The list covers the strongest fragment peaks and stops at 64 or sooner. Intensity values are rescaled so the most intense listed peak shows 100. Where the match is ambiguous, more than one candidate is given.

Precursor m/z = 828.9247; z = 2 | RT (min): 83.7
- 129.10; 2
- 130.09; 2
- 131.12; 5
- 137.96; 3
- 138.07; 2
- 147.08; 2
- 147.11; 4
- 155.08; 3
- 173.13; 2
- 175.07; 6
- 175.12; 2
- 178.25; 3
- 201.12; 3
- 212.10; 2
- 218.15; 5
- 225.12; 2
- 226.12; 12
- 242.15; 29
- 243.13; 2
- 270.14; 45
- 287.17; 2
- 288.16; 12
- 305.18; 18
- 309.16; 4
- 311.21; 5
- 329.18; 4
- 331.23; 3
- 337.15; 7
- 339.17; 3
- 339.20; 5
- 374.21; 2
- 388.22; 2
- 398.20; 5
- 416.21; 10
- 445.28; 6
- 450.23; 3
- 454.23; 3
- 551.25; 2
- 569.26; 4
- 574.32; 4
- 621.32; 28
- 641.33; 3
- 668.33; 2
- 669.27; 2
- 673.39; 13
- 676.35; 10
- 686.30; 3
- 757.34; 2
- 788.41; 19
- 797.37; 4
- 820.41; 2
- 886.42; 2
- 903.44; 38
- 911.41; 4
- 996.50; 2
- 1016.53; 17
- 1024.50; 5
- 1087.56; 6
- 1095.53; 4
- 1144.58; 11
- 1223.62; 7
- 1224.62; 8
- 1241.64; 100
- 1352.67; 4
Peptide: SSLQPGALDDVENLAK
P(correct): 99%
Monoisotopic mass: 1655.8366 Da; Bond coverage: 14 of 15; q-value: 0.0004; Taxon: Homo sapiens; Neutral mass: 1655.835 Da; Termini: one end was not made by the enzyme; Order not fixed by the main ion series: none
Fragment annotation: 129.10 = y1-H2O | 130.09 = y1-NH3 | 147.08 = a2 | 147.11 = y1 | 155.08 = internal PG | 175.07 = b2 | 201.12 = y2-NH3 | 218.15 = y2 | 226.12 = internal QP | 242.15 = internal LQ | 270.14 = b3-H2O | 288.16 = b3 | 329.18 = internal SLQ | 331.23 = y3 | 339.20 = internal LQP | 388.22 = a4 | 398.20 = b4-H2O | 416.21 = b4 | 445.28 = y4 | 454.23 = internal PGALD | 569.26 = internal PGALDD | 574.32 = y5 | 621.32 = y12++ | 641.33 = b7 | 673.39 = y6 | 676.35 = y13-H2O++ | 788.41 = y7 | 820.41 = p-NH3++ | 886.42 = y8-NH3 | 903.44 = y8 | 1016.53 = y9 | 1087.56 = y10 | 1144.58 = y11 | 1223.62 = y12-H2O | 1224.62 = y12-NH3 | 1241.64 = y12 | 1352.67 = y13-NH3

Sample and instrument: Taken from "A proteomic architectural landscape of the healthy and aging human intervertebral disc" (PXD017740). The sample derives from Homo sapiens. Proteolytic enzyme: trypsin. Instrument: Orbitrap Fusion Lumos; fragmentation: HCD.